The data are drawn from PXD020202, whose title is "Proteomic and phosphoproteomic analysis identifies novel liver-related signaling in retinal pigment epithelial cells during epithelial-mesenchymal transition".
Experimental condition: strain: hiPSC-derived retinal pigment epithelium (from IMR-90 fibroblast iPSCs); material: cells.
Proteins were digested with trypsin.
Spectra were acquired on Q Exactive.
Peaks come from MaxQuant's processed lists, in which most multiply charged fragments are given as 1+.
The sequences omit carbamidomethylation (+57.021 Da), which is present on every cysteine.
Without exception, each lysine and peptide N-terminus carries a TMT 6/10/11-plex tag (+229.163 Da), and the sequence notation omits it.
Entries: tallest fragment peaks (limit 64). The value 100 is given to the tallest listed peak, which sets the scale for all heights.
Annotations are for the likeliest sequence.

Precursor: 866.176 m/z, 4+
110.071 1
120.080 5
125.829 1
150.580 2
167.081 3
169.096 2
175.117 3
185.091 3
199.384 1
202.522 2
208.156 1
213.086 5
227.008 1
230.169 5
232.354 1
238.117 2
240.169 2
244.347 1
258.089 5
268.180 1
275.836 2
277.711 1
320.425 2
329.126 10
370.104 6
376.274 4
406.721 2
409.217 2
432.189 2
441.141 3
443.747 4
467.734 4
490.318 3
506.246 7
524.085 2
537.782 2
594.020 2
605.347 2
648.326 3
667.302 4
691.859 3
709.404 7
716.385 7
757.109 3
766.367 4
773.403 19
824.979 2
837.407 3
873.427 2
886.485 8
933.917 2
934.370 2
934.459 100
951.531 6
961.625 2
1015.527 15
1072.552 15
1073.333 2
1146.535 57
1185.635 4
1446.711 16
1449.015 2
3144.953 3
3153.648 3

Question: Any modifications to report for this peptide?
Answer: Yes, it has oxidation on M1 and oxidation on M11.

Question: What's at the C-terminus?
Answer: R, arginine.

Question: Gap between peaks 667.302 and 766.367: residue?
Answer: Gap: 99.065 | Match: valine (V) | Residue mass: 99.068

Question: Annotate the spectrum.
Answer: immonium F at 120.080 | int. PA at 169.096 | y1 at 175.117 | int. DP-CO at 185.091 | int. DP at 213.086 | cleaved tag at 230.169 | int. PC at 258.089 | int. PCA at 329.126 | y3 at 409.217 | int. GLNM[+15.9949] at 432.189 | y8++ at 467.734 | b2 at 506.246 | y5 at 667.302 | b5-CH4SO at 709.404 | b4 at 716.385 | y6 at 766.367 | b5 at 773.403 | y7 at 837.407 | b6 at 886.485 | y8 at 934.459 | b7-CH4SO at 951.531 | b7 at 1015.527 | b8 at 1072.552 | y10 at 1146.535 | b9 at 1185.635 | b11 at 1446.711

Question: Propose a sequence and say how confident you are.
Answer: M[+15.9949]EPLGLEGLNM[+15.9949]LSDPCALLPDPAVEESFR (prob. 0.99)

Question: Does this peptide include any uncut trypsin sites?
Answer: No missed sites.

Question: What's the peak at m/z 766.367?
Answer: The signal at m/z 766.367 corresponds to y6, namely the last 6 residues (VEESFR), charge 1+.

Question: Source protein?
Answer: CREB-regulated transcription coactivator 2 (CRTC2, Q53ET0), residues 660 to 688.